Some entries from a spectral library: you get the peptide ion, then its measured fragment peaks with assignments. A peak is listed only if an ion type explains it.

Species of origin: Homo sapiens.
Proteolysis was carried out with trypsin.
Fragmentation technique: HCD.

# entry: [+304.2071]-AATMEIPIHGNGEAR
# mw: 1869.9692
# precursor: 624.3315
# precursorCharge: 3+
#mz|Relative intensity|label
110.071|55|imm H
158.092|4|y1-NH3
175.119|13|y1
183.149|17|int. IP-CO
195.087|5|int. HG
211.144|3|int. IP
246.156|25|y2
251.150|3|int. IH
261.090|5|int. ME
305.216|4|tag ion
348.203|5|int. PIH
370.675|46|y7^2+
376.253|12|b1
427.218|4|y8^2+
432.215|5|y4
447.290|15|b2
475.743|9|y9^2+
530.327|12|b3-H2O
546.261|8|y5
548.337|47|b3
586.257|4|y6-NH3
603.284|54|y6
651.383|5|a4
661.368|7|b4-H2O
679.378|40|b4
723.316|7|y7-NH3
740.342|54|y7
780.426|14|a5
808.420|100|b5
853.426|16|y8
893.511|5|a6
921.504|25|b6
932.469|3|y9-H2O
933.455|8|y9-NH3
950.479|80|y9
1063.562|5|y10
1192.608|4|y11
Confidence: almost certain, 99%

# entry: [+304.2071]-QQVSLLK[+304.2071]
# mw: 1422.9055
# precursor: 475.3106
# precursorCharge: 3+
#mz|Relative intensity|label
169.097|4|int. VS-H2O
173.128|16|int. SL-CO
183.113|8|int. SL-H2O
187.108|3|int. VS
201.124|5|int. SL
305.216|29|tag ion
405.280|9|a1
433.275|86|b1
451.323|100|y1
533.339|11|a2
544.308|3|b2-NH3
561.334|99|b2
564.406|67|y2
632.407|6|a3
660.402|16|b3
677.490|13|y3
729.423|40|b4-H2O
747.433|28|b4
764.521|22|y4
832.525|3|a5
842.506|4|b5-H2O
860.521|5|b5
Confidence: almost certain, 99%

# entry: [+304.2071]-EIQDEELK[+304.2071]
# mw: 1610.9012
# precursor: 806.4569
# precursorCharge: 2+
#mz|Relative intensity|label
242.150|4|int. IQ
305.215|35|tag ion
374.119|4|int. DEE
406.263|19|a1
434.258|100|b1
451.321|89|y1
519.348|13|a2
547.341|44|b2
564.406|35|y2
647.400|8|a3
675.395|29|b3
693.449|24|y3
790.427|72|b4
797.460|7|parent-H2O^2+
797.950|9|parent-NH3^2+
804.478|10|y4-H2O
822.489|45|y4
891.479|7|a5
919.469|42|b5
937.516|26|y5
1020.519|16|a6
1047.562|6|y6-H2O
1048.510|68|b6
1065.572|18|y6
1133.600|8|a7
1161.594|42|b7
1178.655|24|y7
Confidence: almost certain, 99%

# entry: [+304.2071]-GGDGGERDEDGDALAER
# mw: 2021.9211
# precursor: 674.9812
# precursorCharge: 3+
#mz|Relative intensity|label
112.087|10|imm R-NH3
158.092|12|y1-NH3
175.119|76|y1
201.087|8|int. AE
244.093|4|int. GGE
287.135|10|y2-NH3
304.161|7|y2
358.172|12|y3-NH3
375.199|9|y3
467.239|4|b7^2+
488.282|6|y4
524.753|5|b8^2+
534.285|33|b3
559.319|91|y5
591.307|5|b4
615.269|5|y11-NH3^2+
623.784|12|y11^2+
646.787|24|b10^2+
648.327|13|b5
731.367|71|y7
732.811|46|b12^2+
736.321|6|y14-H2O^2+
745.327|100|y14^2+
768.329|26|b13^2+
777.366|7|b6
824.872|10|b14^2+
846.394|19|y8
860.388|10|b15^2+
957.426|6|y9-H2O
975.435|19|y9
1072.452|5|y10-H2O
1090.463|22|y10
1229.536|4|y11-NH3
Confidence: almost certain, 99%

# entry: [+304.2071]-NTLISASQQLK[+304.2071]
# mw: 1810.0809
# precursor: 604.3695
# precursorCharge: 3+
#mz|Relative intensity|label
159.076|12|int. SA
183.113|7|int. IS-H2O
198.087|3|int. SQ-H2O
201.123|3|int. IS
216.098|16|int. SQ
228.098|6|int. SAS-H2O
246.108|3|int. SAS
257.124|4|int. QQ
305.215|7|tag ion
344.156|4|int. SQQ
419.259|11|b1
451.321|84|y1
492.311|4|a2
502.296|7|b2-H2O
520.306|71|b2
564.405|55|y2
615.381|6|b3-H2O
633.390|100|b3
674.454|4|y3-H2O
675.438|15|y3-NH3
692.464|21|y3
718.479|5|a4
746.474|46|b4
803.496|8|y4-NH3
815.496|22|b5-H2O
820.523|4|y4
833.506|21|b5
886.533|9|b6-H2O
890.528|2|y5-NH3
904.543|9|b6
907.554|5|y5
973.564|7|b7-H2O
991.575|8|b7
Confidence: almost certain, 99%

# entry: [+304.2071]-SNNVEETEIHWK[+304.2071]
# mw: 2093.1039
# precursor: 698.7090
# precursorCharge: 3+
#mz|Relative intensity|label
110.071|99|imm H
159.092|4|imm W
213.087|6|int. ET-H2O
223.155|4|int. IH-CO
231.098|6|int. ET
241.082|4|int. EE-H2O
251.150|6|int. IH
259.093|5|int. EE
296.151|8|int. HW-CO
305.216|10|tag ion
324.145|9|int. HW
342.130|8|int. EET-H2O
360.142|3|int. EET
387.734|26|y3^2+
392.248|7|b1
451.321|65|y1
506.290|11|b2
620.333|55|b3
637.400|100|y2
691.407|11|a4
719.402|47|b4
729.364|4|b10^2+
774.459|47|y3
820.449|3|a5
848.444|33|b5
887.544|9|y4
949.491|3|a6
977.487|24|b6
1016.587|4|y5
1060.523|7|b7-H2O
1078.534|13|b7
1117.636|5|y6
1179.580|6|a8
1189.565|10|b8-H2O
1207.576|44|b8
1246.677|3|y7
1303.634|3|b9-NH3
1320.661|18|b9
1375.719|5|y8
Confidence: almost certain, 99%